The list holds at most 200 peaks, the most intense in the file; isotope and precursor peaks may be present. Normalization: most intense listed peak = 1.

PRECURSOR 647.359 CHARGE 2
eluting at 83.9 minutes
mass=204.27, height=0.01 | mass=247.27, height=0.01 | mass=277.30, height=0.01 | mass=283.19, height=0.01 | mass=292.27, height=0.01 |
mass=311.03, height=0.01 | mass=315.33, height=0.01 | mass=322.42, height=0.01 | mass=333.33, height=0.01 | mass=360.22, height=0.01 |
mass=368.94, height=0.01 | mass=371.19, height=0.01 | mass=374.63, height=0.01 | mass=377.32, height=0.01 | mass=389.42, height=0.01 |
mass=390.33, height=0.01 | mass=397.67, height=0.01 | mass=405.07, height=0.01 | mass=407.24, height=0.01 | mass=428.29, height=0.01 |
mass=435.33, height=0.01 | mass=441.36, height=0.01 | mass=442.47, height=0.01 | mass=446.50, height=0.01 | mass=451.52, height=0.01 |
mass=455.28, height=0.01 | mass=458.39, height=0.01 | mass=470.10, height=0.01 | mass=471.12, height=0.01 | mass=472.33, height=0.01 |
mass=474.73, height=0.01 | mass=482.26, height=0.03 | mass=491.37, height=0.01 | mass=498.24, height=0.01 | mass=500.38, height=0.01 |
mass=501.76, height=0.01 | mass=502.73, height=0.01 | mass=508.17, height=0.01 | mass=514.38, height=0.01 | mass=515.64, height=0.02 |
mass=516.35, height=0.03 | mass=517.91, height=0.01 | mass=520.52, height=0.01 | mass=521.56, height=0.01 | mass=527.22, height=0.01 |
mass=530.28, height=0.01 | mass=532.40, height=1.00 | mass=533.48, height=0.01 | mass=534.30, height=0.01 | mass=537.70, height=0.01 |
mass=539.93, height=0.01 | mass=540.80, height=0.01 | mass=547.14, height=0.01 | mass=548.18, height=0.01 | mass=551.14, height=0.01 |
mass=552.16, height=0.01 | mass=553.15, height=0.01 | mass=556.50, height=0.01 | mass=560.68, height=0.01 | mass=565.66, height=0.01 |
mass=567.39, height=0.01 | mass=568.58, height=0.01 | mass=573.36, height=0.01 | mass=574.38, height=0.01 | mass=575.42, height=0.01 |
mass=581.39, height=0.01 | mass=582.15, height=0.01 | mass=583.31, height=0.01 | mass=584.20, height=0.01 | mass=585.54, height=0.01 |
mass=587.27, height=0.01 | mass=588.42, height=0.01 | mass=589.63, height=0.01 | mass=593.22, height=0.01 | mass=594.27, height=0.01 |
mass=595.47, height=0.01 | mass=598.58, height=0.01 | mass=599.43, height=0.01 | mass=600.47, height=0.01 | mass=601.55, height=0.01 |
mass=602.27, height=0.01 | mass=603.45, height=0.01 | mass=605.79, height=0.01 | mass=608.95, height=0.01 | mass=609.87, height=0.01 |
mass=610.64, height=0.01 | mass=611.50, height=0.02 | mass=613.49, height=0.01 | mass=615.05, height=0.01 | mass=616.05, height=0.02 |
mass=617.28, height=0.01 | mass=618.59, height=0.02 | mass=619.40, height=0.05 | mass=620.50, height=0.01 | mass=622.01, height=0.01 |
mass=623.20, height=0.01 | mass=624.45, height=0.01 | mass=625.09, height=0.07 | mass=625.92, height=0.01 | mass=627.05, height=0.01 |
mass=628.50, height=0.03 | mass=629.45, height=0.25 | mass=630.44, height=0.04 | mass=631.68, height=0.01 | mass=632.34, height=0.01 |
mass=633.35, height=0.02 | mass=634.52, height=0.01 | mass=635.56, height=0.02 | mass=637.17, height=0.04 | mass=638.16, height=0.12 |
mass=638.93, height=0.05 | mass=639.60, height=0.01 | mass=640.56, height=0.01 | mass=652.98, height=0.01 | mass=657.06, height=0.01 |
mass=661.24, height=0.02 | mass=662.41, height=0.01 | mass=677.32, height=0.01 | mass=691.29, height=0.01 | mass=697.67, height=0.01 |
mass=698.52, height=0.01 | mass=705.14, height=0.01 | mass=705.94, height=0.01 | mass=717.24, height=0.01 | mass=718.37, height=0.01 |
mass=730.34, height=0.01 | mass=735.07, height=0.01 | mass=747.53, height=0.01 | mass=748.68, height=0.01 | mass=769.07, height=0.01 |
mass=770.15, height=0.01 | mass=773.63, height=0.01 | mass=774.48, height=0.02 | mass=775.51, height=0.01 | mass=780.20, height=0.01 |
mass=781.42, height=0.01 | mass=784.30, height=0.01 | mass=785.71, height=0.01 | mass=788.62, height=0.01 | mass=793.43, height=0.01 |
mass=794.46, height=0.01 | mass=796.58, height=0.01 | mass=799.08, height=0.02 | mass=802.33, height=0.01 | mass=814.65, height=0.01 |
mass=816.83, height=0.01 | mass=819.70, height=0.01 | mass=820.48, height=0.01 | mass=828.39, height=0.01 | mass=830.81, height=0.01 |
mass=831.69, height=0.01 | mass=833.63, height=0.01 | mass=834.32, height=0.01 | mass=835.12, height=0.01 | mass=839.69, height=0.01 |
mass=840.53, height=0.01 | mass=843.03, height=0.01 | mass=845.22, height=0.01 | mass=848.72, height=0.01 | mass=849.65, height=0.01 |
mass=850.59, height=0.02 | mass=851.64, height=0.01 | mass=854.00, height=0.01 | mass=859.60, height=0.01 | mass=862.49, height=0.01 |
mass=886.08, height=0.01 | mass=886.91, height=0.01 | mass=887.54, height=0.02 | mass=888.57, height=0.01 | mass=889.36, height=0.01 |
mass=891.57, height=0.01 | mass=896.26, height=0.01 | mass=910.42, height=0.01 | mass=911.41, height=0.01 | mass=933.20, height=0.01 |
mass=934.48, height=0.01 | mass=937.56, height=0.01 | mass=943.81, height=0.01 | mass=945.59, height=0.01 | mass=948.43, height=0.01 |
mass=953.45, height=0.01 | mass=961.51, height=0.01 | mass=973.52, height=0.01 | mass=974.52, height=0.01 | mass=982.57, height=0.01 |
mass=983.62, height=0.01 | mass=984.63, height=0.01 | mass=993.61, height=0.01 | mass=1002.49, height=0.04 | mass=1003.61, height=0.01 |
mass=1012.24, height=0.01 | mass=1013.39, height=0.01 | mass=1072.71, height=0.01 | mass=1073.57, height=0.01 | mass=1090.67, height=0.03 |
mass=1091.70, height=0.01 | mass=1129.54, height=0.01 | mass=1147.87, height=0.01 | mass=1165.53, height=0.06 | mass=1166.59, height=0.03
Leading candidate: KYDLLNTLEGK [0.90]
PTMs: none; Elemental formula: C58H96N14O19; Matched intensity: 12%; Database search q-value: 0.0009; Measured neutral mass: 1292.703 Da; Residues whose order the peaks leave open: L5-E9, G10-K11
Interpreted peaks: 638.16 precursor-H2O^2 | 1165.53 y10 | 1002.49 y9 | 1166.59 y10+i | 1090.67 b9 | 774.48 y7 | 887.54 y8 | 1003.61 y9+i | 1091.70 b9+i | 888.57 y8+i | 775.51 y7+i

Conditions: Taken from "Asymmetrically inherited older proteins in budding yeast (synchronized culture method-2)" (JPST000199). Taxonomy: Saccharomyces cerevisiae. The study seeks yeast proteins whose older copies are preferentially retained by mother cells at division, which may contribute to replicative aging. Virgin G1 cells were grown through one synchronized cycle while newly synthesized proteins were labelled with stable-isotope amino acids; mother and daughter cells were then separated and their proteomes analysed in three datasets, each fractionated. Sample conditions: run type: fraction series; material: mother cells; time: one synchronized cell cycle from virgin G1 cells; fraction: 11. Digestion was done with trypsin. These spectra were measured on LTQ Orbitrap. Fragment tolerance: 0.5 m/z.